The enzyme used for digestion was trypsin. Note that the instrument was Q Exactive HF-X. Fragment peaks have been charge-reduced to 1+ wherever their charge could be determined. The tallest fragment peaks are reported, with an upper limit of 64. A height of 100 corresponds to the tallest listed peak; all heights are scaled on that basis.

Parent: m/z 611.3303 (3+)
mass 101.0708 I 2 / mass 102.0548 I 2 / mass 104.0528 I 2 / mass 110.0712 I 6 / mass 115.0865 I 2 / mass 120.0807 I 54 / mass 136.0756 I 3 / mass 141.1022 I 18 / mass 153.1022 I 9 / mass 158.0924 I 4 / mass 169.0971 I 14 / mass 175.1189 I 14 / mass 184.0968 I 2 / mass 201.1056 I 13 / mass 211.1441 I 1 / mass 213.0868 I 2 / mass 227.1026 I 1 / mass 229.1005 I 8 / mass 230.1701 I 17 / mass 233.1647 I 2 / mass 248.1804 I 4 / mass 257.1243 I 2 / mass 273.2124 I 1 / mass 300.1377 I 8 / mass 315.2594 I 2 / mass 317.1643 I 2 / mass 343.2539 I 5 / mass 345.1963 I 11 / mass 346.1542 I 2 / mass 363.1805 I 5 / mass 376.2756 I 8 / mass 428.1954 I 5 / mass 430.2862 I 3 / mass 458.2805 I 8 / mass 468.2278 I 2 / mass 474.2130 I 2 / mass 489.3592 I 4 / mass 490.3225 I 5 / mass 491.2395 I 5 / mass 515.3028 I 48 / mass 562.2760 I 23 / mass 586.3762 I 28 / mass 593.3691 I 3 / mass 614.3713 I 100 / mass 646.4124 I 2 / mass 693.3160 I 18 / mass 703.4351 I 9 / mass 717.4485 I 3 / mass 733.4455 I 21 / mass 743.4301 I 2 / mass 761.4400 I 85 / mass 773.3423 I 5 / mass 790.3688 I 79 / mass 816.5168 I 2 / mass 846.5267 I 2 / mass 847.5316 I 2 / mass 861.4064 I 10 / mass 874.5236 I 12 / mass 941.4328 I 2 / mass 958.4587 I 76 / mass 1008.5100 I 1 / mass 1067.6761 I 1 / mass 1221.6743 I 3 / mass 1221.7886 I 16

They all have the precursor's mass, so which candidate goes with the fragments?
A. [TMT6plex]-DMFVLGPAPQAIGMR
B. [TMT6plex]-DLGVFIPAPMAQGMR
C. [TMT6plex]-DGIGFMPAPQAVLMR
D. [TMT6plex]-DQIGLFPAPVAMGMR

Which one? B, [TMT6plex]-DLGVFIPAPMAQGMR. In terms of matched b and y ions, the counts are 3 for A, 14 for B, 3 for C and 3 for D.

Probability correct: 0.99
Peaks accounted for: 614.3713 (b4), 761.4400 (b5), 790.3688 (y7), 958.4587 (y9), 120.0807 (F immonium), 515.3028 (b3), 586.3762 (a4), 562.2760 (y5), 733.4455 (a5), 693.3160 (y6), 141.1022 (internal-PA-CO), 230.1701 (tag ion), 175.1189 (y1), 169.0971 (internal-PA), 201.1056 (internal-PM-CO), 874.5236 (b6), 345.1963 (b1), 861.4064 (y8), 229.1005 (internal-PM), 458.2805 (b2), 300.1377 (internal-APM), 491.2395 (y4), 428.1954 (internal-PMAQ), 773.3423 (y7-NH3), 363.1805 (y3), 158.0924 (y1-NH3), 430.2862 (a2), 346.1542 (y3-NH3), 847.5316 (a6 isotope), 104.0528 (M immonium), 474.2130 (y4-NH3), 941.4328 (y9-NH3), 846.5267 (a6), 257.1243 (internal-AQG), 101.0708 (Q immonium), 468.2278 (internal-PAPMA), 743.4301 (b5-H2O), 211.1441 (internal-IP)